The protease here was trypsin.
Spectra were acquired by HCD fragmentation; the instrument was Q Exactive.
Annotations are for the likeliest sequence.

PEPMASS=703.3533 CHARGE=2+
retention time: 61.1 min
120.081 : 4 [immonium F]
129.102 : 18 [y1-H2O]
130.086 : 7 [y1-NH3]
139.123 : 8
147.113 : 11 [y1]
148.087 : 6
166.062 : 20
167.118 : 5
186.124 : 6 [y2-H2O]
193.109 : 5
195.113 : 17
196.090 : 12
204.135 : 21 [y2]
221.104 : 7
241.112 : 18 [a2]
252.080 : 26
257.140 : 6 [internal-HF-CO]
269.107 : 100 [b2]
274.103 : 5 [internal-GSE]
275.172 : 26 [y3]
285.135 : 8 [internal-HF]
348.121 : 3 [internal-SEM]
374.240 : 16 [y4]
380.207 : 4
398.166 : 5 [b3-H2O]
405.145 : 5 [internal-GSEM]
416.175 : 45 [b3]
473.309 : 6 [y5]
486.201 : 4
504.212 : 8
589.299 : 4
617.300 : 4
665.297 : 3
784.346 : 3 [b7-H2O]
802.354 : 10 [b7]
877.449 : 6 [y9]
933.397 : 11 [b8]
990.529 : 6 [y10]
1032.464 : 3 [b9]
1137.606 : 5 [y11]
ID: MHFLGSEMVVAGK (prob. 99%)
PTMs: none | Chemical formula: C62H100N16O17S2 | Calculated monoisotopic mass: 1404.6894 Da | Bonds covered: 9 of 12 | Order not fixed by the main ion series: M1-H2, G5-E7